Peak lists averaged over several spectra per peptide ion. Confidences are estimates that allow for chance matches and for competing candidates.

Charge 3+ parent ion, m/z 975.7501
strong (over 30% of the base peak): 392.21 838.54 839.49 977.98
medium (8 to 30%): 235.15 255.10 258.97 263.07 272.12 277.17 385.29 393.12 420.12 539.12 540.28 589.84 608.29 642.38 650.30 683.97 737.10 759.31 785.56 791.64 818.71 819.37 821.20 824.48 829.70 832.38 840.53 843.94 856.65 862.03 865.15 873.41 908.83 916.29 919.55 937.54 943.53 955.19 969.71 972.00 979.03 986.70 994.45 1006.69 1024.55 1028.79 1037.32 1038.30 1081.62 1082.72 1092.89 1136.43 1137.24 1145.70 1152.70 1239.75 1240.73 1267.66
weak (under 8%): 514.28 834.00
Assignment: FDEM(ox)SETS(ph)SSHGGHTSAGSVPVQELPR
How sure: doubtful, 35%
Other candidates: FDEM(ox)SETSS(ph)SHGGHTSAGSVPVQELPR (doubtful, 25%); FDEM(ox)SETSSS(ph)HGGHTSAGSVPVQELPR (doubtful, 20%); FDEM(ox)S(ph)ETSSSHGGHTSAGSVPVQELPR (doubtful, 5%)
The site of the modification is ambiguous.
Peak identities for the first candidate: 235.15 [a2], 263.07 [b2], 272.12 [y2], 385.29 [y3], 392.21 [b3], 393.12 [b3 iso1], 514.28 [y4], 539.12 [b4], 642.38 [y5], 838.54 [y7], 843.94 [b15++], 865.15 [y17++], 908.83 [y18++], 919.55 [y8-H2O], 937.54 [y8], 986.70 [y20-H3PO4++], 1024.55 [y9], 1081.62 [y10], 1092.89 [b21++], 1152.70 [y11], 1239.75 [y12], 1240.73 [y12 iso1], 1267.66 [y24++]

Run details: Organism(s): Zea mays. Ions fragmented via HCD. Fragments were measured at unit resolution, so match them within 0.5 m/z.